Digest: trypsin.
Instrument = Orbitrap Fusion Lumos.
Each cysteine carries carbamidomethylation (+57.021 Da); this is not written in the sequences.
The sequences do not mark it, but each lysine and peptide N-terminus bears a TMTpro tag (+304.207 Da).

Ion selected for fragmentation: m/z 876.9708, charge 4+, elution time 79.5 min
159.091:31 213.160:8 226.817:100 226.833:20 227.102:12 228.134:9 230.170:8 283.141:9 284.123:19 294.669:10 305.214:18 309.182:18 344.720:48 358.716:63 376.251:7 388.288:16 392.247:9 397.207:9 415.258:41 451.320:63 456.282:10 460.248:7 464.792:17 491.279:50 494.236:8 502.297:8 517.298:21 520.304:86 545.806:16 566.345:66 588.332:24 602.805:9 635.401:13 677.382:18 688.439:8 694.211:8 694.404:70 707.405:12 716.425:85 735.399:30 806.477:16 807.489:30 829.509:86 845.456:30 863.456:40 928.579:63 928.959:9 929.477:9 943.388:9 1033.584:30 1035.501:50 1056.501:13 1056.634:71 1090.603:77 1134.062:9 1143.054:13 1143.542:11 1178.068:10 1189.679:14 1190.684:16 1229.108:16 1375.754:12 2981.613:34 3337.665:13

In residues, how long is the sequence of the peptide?
Length: 27 residues.

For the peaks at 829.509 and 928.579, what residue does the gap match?
The interval measures 99.070 and matches valine (V), residue mass 99.068.

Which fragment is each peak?
159.091 is imm(W), 213.160 is int VL, 227.102 is int PE, 228.134 is int VQ, 283.141 is int QPG, 284.123 is int GPE, 305.214 is cleaved tag, 392.247 is b1, 397.207 is int GPEI, 451.320 is y1, 502.297 is b2-H2O, 517.298 is y6^2+, 520.304 is b2, 545.806 is y7^2+, 566.345 is y2, 677.382 is y3-NH3, 694.404 is y3, 716.425 is b4, 807.489 is y4, 829.509 is b5, 928.579 is b6, 1033.584 is y6, 1056.634 is b7, 1090.603 is y7, 1189.679 is y8, 1190.684 is y8 iso1, 1375.754 is y9

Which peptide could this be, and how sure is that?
{"SQPVLVQPGQTGAM[Oxidation]NSTLWVGPEIQDK": 0.98}

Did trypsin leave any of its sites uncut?
Missed cleavages: none.

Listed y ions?
y1, y2, y3, y4, y6, y7, y8 and y9.

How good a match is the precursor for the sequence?
Computed m/z 876.9718, giving -1.1 ppm error.

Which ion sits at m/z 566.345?
For m/z 566.345, the assignment is y2: the last 2 residues (DK), charge 1+.